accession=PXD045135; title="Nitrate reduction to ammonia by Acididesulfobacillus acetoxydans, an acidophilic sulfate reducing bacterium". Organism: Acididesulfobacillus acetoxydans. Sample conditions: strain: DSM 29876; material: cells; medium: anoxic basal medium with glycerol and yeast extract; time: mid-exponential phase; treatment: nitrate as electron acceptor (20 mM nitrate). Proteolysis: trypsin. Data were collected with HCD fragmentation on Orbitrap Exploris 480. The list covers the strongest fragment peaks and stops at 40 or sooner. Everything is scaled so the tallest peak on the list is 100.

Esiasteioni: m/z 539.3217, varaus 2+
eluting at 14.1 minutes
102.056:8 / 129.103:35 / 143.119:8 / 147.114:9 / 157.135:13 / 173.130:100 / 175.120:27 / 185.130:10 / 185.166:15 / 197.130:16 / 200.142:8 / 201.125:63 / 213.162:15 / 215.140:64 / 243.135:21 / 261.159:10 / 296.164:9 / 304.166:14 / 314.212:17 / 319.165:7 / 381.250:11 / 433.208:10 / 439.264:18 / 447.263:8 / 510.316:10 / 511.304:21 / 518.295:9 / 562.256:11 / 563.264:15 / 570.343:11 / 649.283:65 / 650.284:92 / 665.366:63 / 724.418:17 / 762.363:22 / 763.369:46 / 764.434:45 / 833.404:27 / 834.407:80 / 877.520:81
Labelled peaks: y1 +K at 147.114, y3 +GD at 319.165, y4 +K at 447.263, y5 +A at 518.295, y6 +F at 665.366, y7 +V at 764.434, y8 +L at 877.520, y8^2 at 439.264, b2 +TV at 201.125, b3 +L at 314.212, y1-H2O at 129.103, a2 at 173.130
Best hit: TVLVFAKGDK (99%)
PTMs: none
Formula: C50H84N12O14
Calculated monoisotopic mass: 1076.6230 Da
Precursor mass error: +5.4 ppm
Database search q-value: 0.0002
From protein: Large ribosomal subunit protein uL1 (rplA, A0A8S0X3I8)
Protein positions: 74-83
Protein's organism: Acididesulfobacillus acetoxydans
Precursor neutral mass: 1076.629 Da
Another precursor seems to contribute: ELALSEEER/2 at m/z 538.27, with y1 at 175.120, b2 at 243.135, y2 at 304.166, y3 at 433.208, y5 at 649.283, y6 at 762.363, y7 at 833.404